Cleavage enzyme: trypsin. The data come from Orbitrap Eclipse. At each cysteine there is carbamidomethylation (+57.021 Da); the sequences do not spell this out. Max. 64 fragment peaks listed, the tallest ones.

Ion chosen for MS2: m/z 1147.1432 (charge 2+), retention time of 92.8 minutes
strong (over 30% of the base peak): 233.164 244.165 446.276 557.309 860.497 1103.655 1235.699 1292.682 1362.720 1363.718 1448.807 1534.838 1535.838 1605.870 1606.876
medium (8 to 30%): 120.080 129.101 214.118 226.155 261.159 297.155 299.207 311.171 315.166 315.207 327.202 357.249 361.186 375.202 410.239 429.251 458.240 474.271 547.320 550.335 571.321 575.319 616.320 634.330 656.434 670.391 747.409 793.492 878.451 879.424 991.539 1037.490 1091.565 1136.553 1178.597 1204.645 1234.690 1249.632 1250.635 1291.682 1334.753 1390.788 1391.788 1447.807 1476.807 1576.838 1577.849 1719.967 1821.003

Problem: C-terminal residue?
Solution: Lysine, i.e. K.

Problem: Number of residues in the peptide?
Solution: Peptide length = 23 residues.

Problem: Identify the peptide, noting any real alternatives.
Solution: FLGGVTIASGGVMPNVHSVLLPK (confidence 99%)

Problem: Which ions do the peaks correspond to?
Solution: y(15) 13C at 1535.838, y(2) at 244.165, y(10) at 1103.655, y(14) 13C at 1448.807, y(16) at 1605.870, y(15) at 1534.838, a(5) at 446.276, y(11) 13C at 1235.699, a(2) at 233.164, b(6)-H2O at 557.309, y(14) at 1447.807, y(11) at 1234.690, y(7) at 793.492, imm F at 120.080, b(4) at 375.202, y(13) 13C at 1391.788, b(2) at 261.159, b(6) at 575.319, b(5) at 474.271, y(3) at 357.249, b(7)-H2O at 670.391, y(6) at 656.434, int. GGV at 214.118, int. PNVHSV at 634.330, int. GGVT at 315.166, y(13) at 1390.788, int. LGGV at 327.202, y(1)-H2O at 129.101, int. PNV at 311.171, y(2)-H2O at 226.155, a(6) at 547.320